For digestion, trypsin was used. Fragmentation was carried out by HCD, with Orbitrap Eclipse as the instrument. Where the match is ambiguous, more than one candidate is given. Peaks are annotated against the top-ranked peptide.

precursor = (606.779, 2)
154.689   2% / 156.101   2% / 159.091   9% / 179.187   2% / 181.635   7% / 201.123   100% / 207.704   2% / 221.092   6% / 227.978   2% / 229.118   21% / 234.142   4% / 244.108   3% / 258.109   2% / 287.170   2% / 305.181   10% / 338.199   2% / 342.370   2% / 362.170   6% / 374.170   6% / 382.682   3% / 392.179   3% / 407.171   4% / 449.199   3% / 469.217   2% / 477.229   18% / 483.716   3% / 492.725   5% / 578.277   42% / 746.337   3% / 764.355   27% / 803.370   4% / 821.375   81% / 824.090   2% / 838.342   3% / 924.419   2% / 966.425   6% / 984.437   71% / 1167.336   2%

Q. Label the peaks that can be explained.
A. 159.091 [Imm-W] | 201.123 [a2] | 221.092 [int YG] | 229.118 [b2] | 234.142 [y2] | 244.108 [int GW] | 287.170 [y3-H2O] | 305.181 [y3] | 374.170 [b3-H2O] | 382.682 [y7++] | 392.179 [b3] | 407.171 [int YGW] | 449.199 [b4] | 477.229 [y5] | 483.716 [y9-H2O++] | 492.725 [y9++] | 578.277 [y6] | 746.337 [y7-H2O] | 764.355 [y7] | 803.370 [y8-H2O] | 821.375 [y8] | 966.425 [y9-H2O] | 984.437 [y9]

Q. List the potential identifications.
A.
- DIYGWTGDASK	high

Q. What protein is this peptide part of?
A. Hexokinase-1 (HXK1, P04806), residues 437 to 447.